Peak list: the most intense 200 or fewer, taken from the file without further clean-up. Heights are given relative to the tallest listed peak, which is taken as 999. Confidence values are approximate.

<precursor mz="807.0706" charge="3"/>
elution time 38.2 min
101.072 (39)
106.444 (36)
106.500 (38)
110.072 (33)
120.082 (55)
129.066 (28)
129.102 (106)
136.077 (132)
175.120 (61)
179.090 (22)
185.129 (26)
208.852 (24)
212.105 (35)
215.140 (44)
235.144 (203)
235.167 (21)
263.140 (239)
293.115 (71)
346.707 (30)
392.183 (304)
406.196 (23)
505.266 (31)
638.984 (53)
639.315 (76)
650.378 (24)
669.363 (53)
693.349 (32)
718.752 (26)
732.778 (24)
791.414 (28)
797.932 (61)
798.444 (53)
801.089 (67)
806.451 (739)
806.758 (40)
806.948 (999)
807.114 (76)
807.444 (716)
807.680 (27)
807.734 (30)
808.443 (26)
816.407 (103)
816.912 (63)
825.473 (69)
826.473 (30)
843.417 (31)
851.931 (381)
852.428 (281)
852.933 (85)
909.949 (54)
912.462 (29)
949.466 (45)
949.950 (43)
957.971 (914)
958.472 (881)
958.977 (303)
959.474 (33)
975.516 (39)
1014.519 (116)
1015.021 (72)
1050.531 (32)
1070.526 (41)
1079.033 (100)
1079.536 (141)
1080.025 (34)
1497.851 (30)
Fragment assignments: y16++ (957.971), y16++ M+1 (958.472), y14++ (851.931), b3 (392.183), y16++ M+2 (958.977), y14++ M+1 (852.428), b2 (263.140), a2 (235.144), y18++ M+1 (1079.536), immonium Y (136.077), y17++ (1014.519), y13++ (816.407), y18++ (1079.033), y14++ M+2 (852.933), y17++ M+1 (1015.021), int(YE) (293.115), y7 (825.473), y13++ M+1 (816.912), y1 (175.120), immonium F (120.082), y16-NH3++ (949.466), y16++ M+3 (959.474), b4 (505.266), y14-NH3++ (843.417), y7 M+1 (826.473), int(YEI) (406.196)
First choice: VYEIPDAPFNWFDRPPSVNR
Chance of being right: 0.90
Chemical formula: C113H159N29O31
Calculated monoisotopic mass: 2418.1757 Da
Explained intensity: 55%
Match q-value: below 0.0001
Protein: ABC transporter periplasmic binding domain protein (DEACI_0588, A0A8S0WE90)
Protein positions: 297-316

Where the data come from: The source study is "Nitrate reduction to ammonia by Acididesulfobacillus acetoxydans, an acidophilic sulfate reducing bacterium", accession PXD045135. In terms of species, the sample is from Acididesulfobacillus acetoxydans. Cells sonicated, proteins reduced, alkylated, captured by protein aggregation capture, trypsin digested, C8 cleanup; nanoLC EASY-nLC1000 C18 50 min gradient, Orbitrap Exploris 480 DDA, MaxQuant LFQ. Conditions of this sample: strain: DSM 29876; material: cells; medium: anoxic basal medium with glycerol and yeast extract; time: mid-exponential phase; treatment: nitrate as electron acceptor (20 mM nitrate). The peptides result from digestion with trypsin. MS/MS on Orbitrap Exploris 480, fragmentation by HCD.